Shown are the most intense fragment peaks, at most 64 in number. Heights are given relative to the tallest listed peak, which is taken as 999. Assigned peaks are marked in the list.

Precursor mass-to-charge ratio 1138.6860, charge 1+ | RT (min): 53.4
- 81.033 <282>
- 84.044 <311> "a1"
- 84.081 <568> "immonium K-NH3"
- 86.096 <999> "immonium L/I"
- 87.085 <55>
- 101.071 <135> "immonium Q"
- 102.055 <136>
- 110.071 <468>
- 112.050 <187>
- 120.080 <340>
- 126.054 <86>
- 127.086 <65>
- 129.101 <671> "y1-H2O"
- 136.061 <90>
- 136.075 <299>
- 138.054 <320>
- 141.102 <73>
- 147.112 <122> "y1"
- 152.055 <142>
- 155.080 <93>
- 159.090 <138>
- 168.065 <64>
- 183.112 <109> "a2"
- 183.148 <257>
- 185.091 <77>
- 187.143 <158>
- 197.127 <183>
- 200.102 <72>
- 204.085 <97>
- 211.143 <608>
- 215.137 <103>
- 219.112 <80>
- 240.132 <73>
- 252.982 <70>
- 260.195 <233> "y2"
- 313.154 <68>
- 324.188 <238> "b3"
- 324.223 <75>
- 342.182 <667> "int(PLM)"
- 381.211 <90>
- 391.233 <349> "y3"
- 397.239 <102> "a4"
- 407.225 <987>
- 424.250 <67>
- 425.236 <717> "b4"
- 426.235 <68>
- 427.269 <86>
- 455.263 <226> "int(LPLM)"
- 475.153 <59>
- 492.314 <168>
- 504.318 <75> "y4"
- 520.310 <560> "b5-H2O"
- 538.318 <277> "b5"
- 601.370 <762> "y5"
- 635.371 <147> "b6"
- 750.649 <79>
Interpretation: (-17.03)-QVLTLPLMLK
How sure: 99%
Modified residues: cyclisation to pyroglutamate on the N-terminus; Formula: C54H95N11O13S; Explained intensity: 53%; Backbone bonds with an ion: 7 of 9; Species: Homo sapiens; Precursor neutral mass: 1137.679 Da; Order not fixed by the main ion series: Q1-L3

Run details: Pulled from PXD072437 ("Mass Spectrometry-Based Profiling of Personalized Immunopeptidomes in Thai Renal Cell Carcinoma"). Sample source (organism): Homo sapiens. The sample: material: kidney tumour tissue; clinical group: renal cell carcinoma; extract: HLA class I immunopeptides (W6/32 immunoprecipitation); fraction: 11. The analysis was done without digesting the sample with a protease. Which instrument? Q Exactive HF.